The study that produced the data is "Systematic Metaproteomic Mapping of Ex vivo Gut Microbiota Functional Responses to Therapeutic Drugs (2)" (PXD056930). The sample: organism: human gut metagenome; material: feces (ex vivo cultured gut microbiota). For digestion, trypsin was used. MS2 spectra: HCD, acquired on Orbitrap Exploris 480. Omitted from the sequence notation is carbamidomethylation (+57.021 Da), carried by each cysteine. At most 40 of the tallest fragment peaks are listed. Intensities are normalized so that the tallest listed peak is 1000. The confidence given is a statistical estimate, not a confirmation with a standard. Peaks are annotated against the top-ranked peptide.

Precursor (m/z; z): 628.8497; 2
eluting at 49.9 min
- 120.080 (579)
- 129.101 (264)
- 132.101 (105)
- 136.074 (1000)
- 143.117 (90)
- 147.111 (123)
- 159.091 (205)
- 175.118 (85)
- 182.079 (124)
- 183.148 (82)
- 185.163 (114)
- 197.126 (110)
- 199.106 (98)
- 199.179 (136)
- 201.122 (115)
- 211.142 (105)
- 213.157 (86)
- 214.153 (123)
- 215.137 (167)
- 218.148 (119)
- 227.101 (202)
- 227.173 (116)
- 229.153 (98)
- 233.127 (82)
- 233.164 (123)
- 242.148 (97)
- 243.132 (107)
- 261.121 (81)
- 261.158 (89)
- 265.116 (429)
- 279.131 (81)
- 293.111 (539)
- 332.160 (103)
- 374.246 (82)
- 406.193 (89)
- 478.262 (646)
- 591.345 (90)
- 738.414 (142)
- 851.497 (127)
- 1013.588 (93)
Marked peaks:
Y immonium 136.07
y4 478.26
F immonium 120.08
b2 293.11
a2 265.12
y1-H2O 129.10
int(EI-CO) 215.14
y6 738.41
int(IL-CO) 199.18
y7 851.50
int(LF-CO) 233.16
y1 147.11
y2 218.15
int(IL) 227.17
y2-NH3 201.12
int(EI) 243.13
int(IP) 211.14
int(PYA) 332.16
y5 591.35
int(LF) 261.16
b3 406.19
int(PY-CO) 233.13
int(IP-CO) 183.15
int(PY) 261.12
Suggested sequence: YEILFIPYAK
Confidence: very high, 99%
Chemical formula: C64H93N11O15
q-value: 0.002
Order not shown by the fragments: Y1-E2, P7-Y8